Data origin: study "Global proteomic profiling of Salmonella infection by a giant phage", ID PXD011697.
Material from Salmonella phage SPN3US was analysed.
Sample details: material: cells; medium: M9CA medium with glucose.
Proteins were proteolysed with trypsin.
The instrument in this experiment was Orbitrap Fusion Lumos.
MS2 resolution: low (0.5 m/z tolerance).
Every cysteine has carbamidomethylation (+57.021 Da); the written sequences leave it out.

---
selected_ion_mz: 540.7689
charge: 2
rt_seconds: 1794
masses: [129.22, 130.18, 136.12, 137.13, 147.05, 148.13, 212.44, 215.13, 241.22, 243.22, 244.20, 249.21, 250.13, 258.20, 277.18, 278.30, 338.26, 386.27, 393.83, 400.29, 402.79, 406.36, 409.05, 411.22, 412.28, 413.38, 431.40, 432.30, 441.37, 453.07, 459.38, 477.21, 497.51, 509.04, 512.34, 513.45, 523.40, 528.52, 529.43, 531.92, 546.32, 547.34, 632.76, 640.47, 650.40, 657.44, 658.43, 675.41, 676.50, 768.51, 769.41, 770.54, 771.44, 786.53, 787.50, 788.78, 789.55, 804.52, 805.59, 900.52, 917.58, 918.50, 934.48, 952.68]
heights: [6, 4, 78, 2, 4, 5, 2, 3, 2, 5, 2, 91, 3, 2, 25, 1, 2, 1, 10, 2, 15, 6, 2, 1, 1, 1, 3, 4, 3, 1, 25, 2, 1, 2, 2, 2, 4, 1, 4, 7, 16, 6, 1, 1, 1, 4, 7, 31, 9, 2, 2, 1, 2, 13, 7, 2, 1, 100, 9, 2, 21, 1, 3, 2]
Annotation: 129.22 [y1-H2O] | 147.05 [y1] | 249.21 [a2] | 277.18 [b2] | 338.26 [y5++] | 393.83 [y6-H2O++] | 402.79 [y6++] | 406.36 [b3] | 432.30 [y3] | 459.38 [y7++] | 529.43 [y4-NH3] | 531.92 [p-H2O++] | 546.32 [y4] | 547.34 [y4 isotope] | 657.44 [y5-H2O] | 658.43 [y5-NH3] | 675.41 [y5] | 676.50 [y5 isotope] | 786.53 [y6-H2O] | 804.52 [y6] | 917.58 [y7] | 918.50 [y7 isotope] | 934.48 [b7]
Ranking:
* YLEENREK - almost certain, 99%
Calculated monoisotopic mass: 1079.5247 Da; Cleavages seen: 6 of 7; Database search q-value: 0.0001; Measured neutral mass: 1079.523 Da; Order not shown by the fragments: R6-E7